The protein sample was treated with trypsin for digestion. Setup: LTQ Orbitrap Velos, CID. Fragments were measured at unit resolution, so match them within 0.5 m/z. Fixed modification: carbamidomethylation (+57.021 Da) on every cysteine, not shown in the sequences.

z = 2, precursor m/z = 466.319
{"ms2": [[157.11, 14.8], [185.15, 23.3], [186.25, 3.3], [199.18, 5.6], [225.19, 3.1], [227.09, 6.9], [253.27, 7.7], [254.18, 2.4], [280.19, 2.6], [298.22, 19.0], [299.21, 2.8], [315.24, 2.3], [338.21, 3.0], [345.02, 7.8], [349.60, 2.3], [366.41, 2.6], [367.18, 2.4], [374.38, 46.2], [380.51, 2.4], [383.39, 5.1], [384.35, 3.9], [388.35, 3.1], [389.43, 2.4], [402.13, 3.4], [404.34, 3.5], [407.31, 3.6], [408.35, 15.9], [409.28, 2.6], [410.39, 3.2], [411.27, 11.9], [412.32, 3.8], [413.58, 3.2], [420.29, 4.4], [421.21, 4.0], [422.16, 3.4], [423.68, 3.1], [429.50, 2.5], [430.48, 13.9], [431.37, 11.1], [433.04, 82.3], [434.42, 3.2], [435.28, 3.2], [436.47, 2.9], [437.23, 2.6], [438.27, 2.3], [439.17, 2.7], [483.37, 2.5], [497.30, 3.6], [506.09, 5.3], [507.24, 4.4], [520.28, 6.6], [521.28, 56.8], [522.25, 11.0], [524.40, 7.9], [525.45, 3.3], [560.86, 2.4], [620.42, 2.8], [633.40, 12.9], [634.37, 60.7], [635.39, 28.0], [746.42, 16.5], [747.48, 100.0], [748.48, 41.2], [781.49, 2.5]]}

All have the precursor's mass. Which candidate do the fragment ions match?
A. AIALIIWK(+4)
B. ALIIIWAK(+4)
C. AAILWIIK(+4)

Answer: B
Matched b and y ions stand at 5 for A, 11 for B and 2 for C.

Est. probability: 0.99
Annotated peaks: 408.35 [y3], 521.28 [y4], 634.37 [y5], 747.48 [y6], 374.38 [y6++], 185.15 [b2], 298.22 [b3], 411.27 [b4], 524.40 [b5], 781.49 [b7], 280.19 [b3-H2O], 157.11 [a2], 409.28 [y3 iso1], 412.32 [b4 iso1], 522.25 [y4 iso1], 525.45 [b5 iso1], 635.39 [y5 iso1], 748.48 [y6 iso1]